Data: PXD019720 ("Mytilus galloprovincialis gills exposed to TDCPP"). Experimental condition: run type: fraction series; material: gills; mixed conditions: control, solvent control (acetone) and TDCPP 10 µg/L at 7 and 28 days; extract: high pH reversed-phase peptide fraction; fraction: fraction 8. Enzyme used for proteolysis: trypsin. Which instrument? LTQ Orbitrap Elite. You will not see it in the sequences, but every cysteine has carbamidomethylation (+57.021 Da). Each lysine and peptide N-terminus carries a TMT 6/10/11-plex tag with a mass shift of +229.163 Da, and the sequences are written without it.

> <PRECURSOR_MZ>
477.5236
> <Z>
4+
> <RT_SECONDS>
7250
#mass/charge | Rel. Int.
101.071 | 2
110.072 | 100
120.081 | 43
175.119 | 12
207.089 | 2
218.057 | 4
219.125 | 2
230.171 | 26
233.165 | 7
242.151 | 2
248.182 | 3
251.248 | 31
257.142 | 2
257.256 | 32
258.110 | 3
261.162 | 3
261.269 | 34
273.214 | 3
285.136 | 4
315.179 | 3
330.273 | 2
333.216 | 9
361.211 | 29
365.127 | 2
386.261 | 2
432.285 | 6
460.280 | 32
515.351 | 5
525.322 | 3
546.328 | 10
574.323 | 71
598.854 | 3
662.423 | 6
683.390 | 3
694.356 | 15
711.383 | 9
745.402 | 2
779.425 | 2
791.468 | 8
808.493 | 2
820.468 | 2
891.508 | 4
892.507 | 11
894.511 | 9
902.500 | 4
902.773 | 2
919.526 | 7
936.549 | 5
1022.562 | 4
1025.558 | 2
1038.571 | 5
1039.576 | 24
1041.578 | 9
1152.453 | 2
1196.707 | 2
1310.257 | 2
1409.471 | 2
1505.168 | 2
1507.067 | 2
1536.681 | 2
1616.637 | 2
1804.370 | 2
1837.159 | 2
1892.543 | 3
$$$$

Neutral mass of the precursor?
It comes to 1906.065 Da, via (m/z − 1.00728) × 4.

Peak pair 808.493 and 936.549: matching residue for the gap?
It works out to 128.056, which fits glutamine (Q) (residue mass 128.059).

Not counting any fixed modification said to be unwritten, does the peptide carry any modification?
No, there is none to report.

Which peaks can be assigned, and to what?
ion	m/z
imm H	110.07
b3+	574.32
imm F	120.08
b2+	460.28
b1+	361.21
cleaved tag	230.17
b4-NH3+	694.36
y1+	175.12
a3+	546.33
a1+	333.22
b4+	711.38
y4-NH3+	791.47
y5-NH3+	919.53
internal-FI-CO	233.17
a2+	432.29
y3-NH3+	662.42
y2-NH3+	515.35
y5+	936.55
internal-HF	285.14
y6++	525.32
a4+	683.39
y7++	598.85
internal-QE	258.11
internal-FI	261.16
y4+	808.49
internal-HF-CO	257.14
internal-IQ	242.15
imm Q	101.07
y7+	1196.71

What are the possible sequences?
MVNHFIQEFKR (prob. 0.99)

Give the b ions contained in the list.
b1, b2, b3 and b4.